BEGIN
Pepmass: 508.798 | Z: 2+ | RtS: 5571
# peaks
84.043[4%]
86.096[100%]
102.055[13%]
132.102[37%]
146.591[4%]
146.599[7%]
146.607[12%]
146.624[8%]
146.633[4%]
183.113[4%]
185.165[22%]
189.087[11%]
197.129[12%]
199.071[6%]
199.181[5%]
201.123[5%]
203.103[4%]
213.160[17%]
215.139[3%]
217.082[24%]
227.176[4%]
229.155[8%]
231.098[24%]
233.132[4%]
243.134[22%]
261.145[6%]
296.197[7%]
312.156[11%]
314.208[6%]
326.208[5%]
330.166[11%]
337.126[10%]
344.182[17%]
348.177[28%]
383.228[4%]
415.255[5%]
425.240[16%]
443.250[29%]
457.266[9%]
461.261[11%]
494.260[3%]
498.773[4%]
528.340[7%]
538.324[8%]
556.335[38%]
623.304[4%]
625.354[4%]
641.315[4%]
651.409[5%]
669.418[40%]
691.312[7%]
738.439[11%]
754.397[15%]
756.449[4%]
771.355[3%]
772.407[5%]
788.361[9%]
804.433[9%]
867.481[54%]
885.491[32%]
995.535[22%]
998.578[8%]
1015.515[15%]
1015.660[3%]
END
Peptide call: IVTEIISEI
Confidence: high, 99%
Chemical formula: C46H81N9O16
Explained intensity: 77%
Protein: Condensin complex subunit 3 (NCAPG, Q9BPX3)
Protein positions: 461-469
Species: Homo sapiens
Precursor neutral mass: 1015.581 Da
Peak annotations:
imm. E-18: 84.04
imm. L/I: 86.10
imm. E: 102.06
y1: 132.10
internal VT-18: 183.11
a2: 185.17
internal SE-28: 189.09
internal SE-18: 199.07
internal II-28: 199.18
internal VT: 201.12
internal TE-28: 203.10
b2: 213.16
internal SE: 217.08
internal II: 227.18
internal TE: 231.10
y2-18: 243.13
y2: 261.15
b3-18: 296.20
b3: 314.21
y3-18: 330.17
internal TEI: 344.18
y3: 348.18
a4: 415.26
b4-18: 425.24
b4: 443.25
internal TEII: 457.27
y4: 461.26
a5: 528.34
b5-18: 538.32
b5: 556.34
b6-18: 651.41
b6: 669.42
b7-18: 738.44
b7: 756.45
y7: 804.43
b8-18: 867.48
b8: 885.49

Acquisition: The sample derives from Homo sapiens. Experimental condition: run type: fraction series; strain: SK-N-MC expressing HLA-A*02:01; material: cells; health: Ewing sarcoma; treatment: untreated; extract: HLA class I peptides (bb7.2 immunoprecipitation); fraction: 9. No protease step here; the peptides were measured undigested. Source instrument: Orbitrap Fusion.